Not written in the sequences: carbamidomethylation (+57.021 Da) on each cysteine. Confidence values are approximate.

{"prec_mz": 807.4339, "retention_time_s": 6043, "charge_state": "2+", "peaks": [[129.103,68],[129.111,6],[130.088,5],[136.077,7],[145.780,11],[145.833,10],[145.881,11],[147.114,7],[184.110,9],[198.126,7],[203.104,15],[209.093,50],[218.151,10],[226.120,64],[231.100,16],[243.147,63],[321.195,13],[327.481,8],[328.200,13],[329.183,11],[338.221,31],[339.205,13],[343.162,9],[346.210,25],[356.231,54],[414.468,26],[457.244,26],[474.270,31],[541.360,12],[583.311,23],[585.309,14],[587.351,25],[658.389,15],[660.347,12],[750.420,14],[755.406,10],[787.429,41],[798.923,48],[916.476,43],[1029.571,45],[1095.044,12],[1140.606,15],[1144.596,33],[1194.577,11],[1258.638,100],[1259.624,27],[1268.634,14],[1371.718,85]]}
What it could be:
1. NKLNDLEEALQQAK, 0.99
Modified residues: none
Calculated mass: 1612.8420 Da
Precursor mass error: +6.9 ppm
Intensity explained: 76%
From protein: Keratin, type II cytoskeletal 2 epidermal (KRT2, P35908)
Protein positions: 440-453
Order taken from the database: none
Ion assignments:
129.103	y1-H2O
130.088	y1-NH3
147.114	y1
218.151	y2
226.120	b2-NH3
243.147	b2
328.200	y3-H2O
329.183	y3-NH3
338.221	b3-H2O
339.205	b3-NH3
343.162	int LND
346.210	y3
356.231	b3
457.244	y4-NH3
474.270	y4
585.309	b5
587.351	y5
658.389	y6
750.420	y13²⁺
787.429	y7
798.923	prec-NH3²⁺
916.476	y8
1029.571	y9
1140.606	b10
1144.596	y10
1258.638	y11
1268.634	b11
1371.718	y12

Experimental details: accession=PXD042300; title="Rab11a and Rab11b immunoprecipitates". The material is from Homo sapiens. The sample: strain: HEK293T; material: cell lysate immunoprecipitate; genotype: transient overexpression of 3xFLAG-RAB11B; treatment: pull-down bait: FLAG-RAB11B; extract: anti-FLAG M2 immunoprecipitate, SDS-PAGE in-gel trypsin digest. Protein digestion was performed with trypsin. Instrument: Q Exactive HF; fragmentation: HCD.